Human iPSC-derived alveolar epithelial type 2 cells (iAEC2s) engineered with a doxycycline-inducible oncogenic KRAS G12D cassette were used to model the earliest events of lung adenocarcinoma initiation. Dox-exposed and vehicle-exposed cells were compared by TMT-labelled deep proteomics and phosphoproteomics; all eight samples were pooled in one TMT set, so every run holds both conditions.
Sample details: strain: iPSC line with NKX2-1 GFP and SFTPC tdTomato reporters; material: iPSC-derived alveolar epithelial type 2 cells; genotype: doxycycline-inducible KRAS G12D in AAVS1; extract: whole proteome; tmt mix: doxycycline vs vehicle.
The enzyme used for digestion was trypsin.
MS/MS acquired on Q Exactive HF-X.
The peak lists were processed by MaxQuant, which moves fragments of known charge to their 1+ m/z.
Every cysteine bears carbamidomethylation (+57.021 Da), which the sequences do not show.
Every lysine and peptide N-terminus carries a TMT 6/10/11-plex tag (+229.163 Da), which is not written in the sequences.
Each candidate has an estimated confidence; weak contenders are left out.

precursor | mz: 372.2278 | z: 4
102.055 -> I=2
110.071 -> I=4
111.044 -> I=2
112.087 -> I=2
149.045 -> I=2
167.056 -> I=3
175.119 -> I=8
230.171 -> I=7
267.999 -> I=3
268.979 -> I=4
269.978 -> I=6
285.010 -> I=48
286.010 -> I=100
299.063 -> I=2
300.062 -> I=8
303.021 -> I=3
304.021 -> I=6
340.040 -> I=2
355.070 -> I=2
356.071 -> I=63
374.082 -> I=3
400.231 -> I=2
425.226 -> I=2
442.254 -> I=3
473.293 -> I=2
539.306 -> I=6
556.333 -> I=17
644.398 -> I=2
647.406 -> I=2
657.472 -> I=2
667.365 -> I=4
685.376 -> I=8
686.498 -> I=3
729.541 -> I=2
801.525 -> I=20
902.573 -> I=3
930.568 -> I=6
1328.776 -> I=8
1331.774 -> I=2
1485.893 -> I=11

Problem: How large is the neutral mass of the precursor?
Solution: 1484.882 Da, from (m/z − 1.00728) × 4.

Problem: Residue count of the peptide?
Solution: 8 residues long.

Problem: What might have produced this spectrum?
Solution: VKDEPQRR, probability 99%

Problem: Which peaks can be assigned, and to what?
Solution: E immonium at 102.06 | R-NH3 immonium at 112.09 | y1+ at 175.12 | cleaved tag at 230.17 | y3-NH3+ at 442.25 | y4-NH3+ at 539.31 | y4+ at 556.33 | y5-H2O+ at 667.37 | y5+ at 685.38 | b2+ at 686.50 | b3+ at 801.53 | a4+ at 902.57 | b4+ at 930.57 | prec+ at 1485.89

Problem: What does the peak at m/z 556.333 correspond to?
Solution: Peak m/z 556.333 -> y4+: the last 4 residues (PQRR), charge 1+.

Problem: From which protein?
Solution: Non-histone chromosomal protein HMG-17 (HMGN2, P05204), residues 17 to 24 (not unique: other genes encoding it, 1).